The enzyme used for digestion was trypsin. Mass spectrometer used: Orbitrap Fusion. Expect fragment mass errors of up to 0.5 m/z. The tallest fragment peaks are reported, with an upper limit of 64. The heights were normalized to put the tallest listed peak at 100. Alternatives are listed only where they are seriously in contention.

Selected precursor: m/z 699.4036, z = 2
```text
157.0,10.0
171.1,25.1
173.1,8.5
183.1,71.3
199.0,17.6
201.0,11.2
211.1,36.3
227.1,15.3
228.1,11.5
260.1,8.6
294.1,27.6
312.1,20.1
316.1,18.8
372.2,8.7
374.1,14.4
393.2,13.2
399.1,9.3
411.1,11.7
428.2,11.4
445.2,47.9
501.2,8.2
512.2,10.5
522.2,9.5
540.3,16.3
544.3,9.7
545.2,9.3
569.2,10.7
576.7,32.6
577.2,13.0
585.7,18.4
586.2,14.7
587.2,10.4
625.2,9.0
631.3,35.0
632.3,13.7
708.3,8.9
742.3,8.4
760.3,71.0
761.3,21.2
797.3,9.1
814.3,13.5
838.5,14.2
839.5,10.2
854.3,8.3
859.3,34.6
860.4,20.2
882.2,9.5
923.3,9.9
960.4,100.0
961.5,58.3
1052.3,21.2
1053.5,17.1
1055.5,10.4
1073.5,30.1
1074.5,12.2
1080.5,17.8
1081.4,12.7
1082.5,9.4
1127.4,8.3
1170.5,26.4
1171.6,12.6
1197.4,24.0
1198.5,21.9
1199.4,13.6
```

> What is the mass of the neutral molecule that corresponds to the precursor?
1396.793 Da. Working: subtract the proton mass 1.00728 from the m/z, then multiply by 2.

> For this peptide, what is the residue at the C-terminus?
Lysine (K)

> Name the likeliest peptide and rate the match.
GGIPLTVESVANIK (99%)

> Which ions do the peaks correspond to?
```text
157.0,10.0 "?"
171.1,25.1 "?"
173.1,8.5 "?"
183.1,71.3 "?"
199.0,17.6 "?"
201.0,11.2 "?"
211.1,36.3 "?"
227.1,15.3 "?"
228.1,11.5 "b3"
260.1,8.6 "y2"
294.1,27.6 "?"
312.1,20.1 "?"
316.1,18.8 "?"
372.2,8.7 "?"
374.1,14.4 "y3"
393.2,13.2 "?"
399.1,9.3 "?"
411.1,11.7 "?"
428.2,11.4 "y4-NH3"
445.2,47.9 "y4"
501.2,8.2 "?"
512.2,10.5 "?"
522.2,9.5 "?"
540.3,16.3 "?"
544.3,9.7 "y5"
545.2,9.3 "?"
569.2,10.7 "?"
576.7,32.6 "y11-H2O^2"
577.2,13.0 "?"
585.7,18.4 "y11^2"
586.2,14.7 "?"
587.2,10.4 "?"
625.2,9.0 "?"
631.3,35.0 "y6"
632.3,13.7 "y6+i"
708.3,8.9 "?"
742.3,8.4 "y7-H2O"
760.3,71.0 "y7"
761.3,21.2 "y7+i"
797.3,9.1 "?"
814.3,13.5 "?"
838.5,14.2 "?"
839.5,10.2 "?"
854.3,8.3 "b9"
859.3,34.6 "y8"
860.4,20.2 "y8+i"
882.2,9.5 "?"
923.3,9.9 "?"
960.4,100.0 "y9"
961.5,58.3 "y9+i"
1052.3,21.2 "?"
1053.5,17.1 "?"
1055.5,10.4 "y10-H2O"
1073.5,30.1 "y10"
1074.5,12.2 "y10+i"
1080.5,17.8 "?"
1081.4,12.7 "?"
1082.5,9.4 "?"
1127.4,8.3 "?"
1170.5,26.4 "y11"
1171.6,12.6 "y11+i"
1197.4,24.0 "?"
1198.5,21.9 "?"
1199.4,13.6 "?"
```

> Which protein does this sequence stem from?
Band 7 protein (Tery_0313, Q119N5), residues 91 to 104.

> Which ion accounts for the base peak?
m/z 960.4 = y9; the last 9 residues (TVESVANIK), charge 1+.

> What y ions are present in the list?
y2, y3, y4, y5, y6, y7, y8, y9, y10 and y11.